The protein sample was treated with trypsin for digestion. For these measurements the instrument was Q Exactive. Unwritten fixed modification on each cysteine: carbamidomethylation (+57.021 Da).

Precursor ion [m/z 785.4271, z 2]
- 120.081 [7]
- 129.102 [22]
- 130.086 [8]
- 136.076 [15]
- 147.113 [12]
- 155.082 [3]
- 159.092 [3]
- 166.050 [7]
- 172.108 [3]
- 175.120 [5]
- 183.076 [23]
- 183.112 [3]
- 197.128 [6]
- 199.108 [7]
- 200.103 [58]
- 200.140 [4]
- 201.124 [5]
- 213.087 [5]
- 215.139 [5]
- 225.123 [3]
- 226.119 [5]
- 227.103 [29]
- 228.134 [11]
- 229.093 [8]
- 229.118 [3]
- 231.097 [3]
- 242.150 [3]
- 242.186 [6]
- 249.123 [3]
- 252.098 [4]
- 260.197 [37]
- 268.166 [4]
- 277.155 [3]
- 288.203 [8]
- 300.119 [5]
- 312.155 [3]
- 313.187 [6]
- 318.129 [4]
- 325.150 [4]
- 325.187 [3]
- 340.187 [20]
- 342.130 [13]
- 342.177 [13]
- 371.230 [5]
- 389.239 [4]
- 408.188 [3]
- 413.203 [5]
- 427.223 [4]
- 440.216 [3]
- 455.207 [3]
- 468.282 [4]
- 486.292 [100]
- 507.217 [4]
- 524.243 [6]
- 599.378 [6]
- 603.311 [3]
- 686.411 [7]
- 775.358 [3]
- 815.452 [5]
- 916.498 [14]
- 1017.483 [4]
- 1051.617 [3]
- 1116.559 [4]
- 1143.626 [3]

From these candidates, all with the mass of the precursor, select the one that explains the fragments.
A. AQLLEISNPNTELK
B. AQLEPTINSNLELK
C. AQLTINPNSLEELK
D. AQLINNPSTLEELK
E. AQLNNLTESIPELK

Best fit: E
Compare the matched b and y ions: 5 for A, 5 for B, 5 for C, 6 for D and 11 for E.

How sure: 99%
Annotation:
| m/z | ion |
|---|---|
| 129.102 | y1-H2O |
| 130.086 | y1-NH3 |
| 147.113 | y1 |
| 172.108 | a2 |
| 183.076 | b2-NH3 |
| 183.112 | internal SI-H2O |
| 197.128 | internal LT-H2O |
| 199.108 | internal PE-CO |
| 200.103 | b2 |
| 200.140 | internal LN-CO |
| 201.124 | internal SI |
| 213.087 | internal TE-H2O |
| 215.139 | internal LT |
| 227.103 | internal PE |
| 228.134 | internal LN |
| 229.093 | internal NN |
| 231.097 | internal TE |
| 242.150 | internal QL |
| 242.186 | y2-H2O |
| 260.197 | y2 |
| 300.119 | internal TES-H2O |
| 313.187 | b3 |
| 318.129 | internal TES |
| 340.187 | internal IPE |
| 342.177 | internal LNN |
| 371.230 | y3-H2O |
| 389.239 | y3 |
| 468.282 | y4-H2O |
| 486.292 | y4 |
| 524.243 | b5-NH3 |
| 599.378 | y5 |
| 686.411 | y6 |
| 815.452 | y7 |
| 916.498 | y8 |
| 1143.626 | y10 |